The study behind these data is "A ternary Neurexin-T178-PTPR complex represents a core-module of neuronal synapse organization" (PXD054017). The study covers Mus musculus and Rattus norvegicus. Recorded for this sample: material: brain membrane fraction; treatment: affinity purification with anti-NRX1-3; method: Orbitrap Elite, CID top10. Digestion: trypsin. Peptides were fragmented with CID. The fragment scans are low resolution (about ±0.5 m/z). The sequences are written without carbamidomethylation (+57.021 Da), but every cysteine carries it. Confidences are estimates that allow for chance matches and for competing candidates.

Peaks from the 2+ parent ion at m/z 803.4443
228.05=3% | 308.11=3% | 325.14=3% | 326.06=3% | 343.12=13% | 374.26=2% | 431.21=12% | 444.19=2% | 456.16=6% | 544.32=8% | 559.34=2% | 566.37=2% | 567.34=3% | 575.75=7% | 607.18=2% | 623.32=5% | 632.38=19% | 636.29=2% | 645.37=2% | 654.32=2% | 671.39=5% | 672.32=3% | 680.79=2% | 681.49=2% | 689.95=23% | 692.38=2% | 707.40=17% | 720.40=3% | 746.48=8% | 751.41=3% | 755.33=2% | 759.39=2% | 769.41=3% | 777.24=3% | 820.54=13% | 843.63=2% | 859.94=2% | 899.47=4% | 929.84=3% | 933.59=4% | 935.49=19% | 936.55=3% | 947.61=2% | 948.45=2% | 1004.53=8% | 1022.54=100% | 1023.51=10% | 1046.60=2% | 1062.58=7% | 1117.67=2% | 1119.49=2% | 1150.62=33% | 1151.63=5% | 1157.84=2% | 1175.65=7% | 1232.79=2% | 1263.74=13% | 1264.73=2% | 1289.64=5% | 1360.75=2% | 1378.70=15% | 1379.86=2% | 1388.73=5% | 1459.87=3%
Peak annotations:
b2	228.05
b3-H2O	325.14
b3-NH3	326.06
b3	343.12
y4	374.26
y5	431.21
b4	456.16
y6	544.32
b5-NH3	567.34
y11 2+	575.75
y12-H2O 2+	623.32
y12 2+	632.38
b6-NH3	654.32
b6	671.39
y13 2+	689.95
y7	707.40
y14 2+	746.48
b7-NH3	769.41
y8	820.54
b8	899.47
y9	935.49
y9 13C	936.55
y10-H2O	1004.53
y10	1022.54
y10 13C	1023.51
b9	1062.58
y11	1150.62
y11 13C	1151.63
b10	1175.65
y12	1263.74
y12 13C	1264.73
b12	1289.64
y13	1378.70
y13 13C	1379.86
b13	1388.73
b14	1459.87
Shortlist:
- NLDLKSDLYIGGVAK (99%)
Modifications: none | Molecular formula: C72H120N18O23 | Monoisotopic mass: 1604.8774 Da | Precursor mass error: -2.1 ppm | Backbone bonds with an ion: 14 of 14 | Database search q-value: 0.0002 | Precursor neutral mass: 1604.874 Da | Order taken from the database: none